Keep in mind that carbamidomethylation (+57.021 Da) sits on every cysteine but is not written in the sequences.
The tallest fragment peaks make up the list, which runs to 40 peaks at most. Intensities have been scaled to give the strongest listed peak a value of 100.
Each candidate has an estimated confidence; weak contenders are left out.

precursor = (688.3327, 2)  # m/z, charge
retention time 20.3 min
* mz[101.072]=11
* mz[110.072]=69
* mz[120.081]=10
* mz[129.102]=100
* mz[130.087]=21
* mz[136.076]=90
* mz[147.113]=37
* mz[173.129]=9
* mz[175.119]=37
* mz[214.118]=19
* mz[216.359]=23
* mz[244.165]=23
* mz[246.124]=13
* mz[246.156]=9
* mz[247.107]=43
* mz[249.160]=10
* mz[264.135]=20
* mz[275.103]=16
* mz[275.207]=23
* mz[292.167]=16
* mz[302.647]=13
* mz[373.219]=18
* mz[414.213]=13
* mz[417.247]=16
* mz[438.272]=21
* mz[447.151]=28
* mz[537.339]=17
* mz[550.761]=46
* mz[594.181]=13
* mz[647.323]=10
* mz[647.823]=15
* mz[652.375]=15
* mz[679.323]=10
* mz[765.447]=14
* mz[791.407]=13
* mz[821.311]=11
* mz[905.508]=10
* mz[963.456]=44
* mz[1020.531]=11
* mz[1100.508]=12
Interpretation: QYDGM[Oxidation]IDVYKK - 99%
Mods: oxidation on M5 | Formula: C61H94N14O20S | Mass error: +1.4 ppm | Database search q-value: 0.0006 | Protein: ADP/ATP translocase (A0A068Y8Z3) | Protein positions: 193-203 | Observed mass: 1374.651 Da | Residues whose order the peaks leave open: Q1-M5, I6-D7
Explained peaks: 101.072 a1; 129.102 y1-H2O; 130.087 y1-NH3; 136.076 Imm-Y; 147.113 y1; 264.135 a2; 275.103 b2-NH3; 275.207 y2; 438.272 y3; 447.151 b4-NH3; 537.339 y4; 594.181 b5-NH3; 679.323 p-H2O(2+); 765.447 y6; 821.311 b7-H2O; 905.508 y8-CH4SO; 1020.531 y9-CH4SO
Likely interfering peptide: YLHGDMKDLER (2+, m/z 688.83): 175.119 y1; 414.213 b3; 417.247 y3; 791.407 y6; 963.456 y8; 1100.508 y9

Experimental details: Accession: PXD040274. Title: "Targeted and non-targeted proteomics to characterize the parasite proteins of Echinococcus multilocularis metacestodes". The sample material stems from Echinococcus multilocularis. Cleaved with trypsin. The fragmentation method was HCD.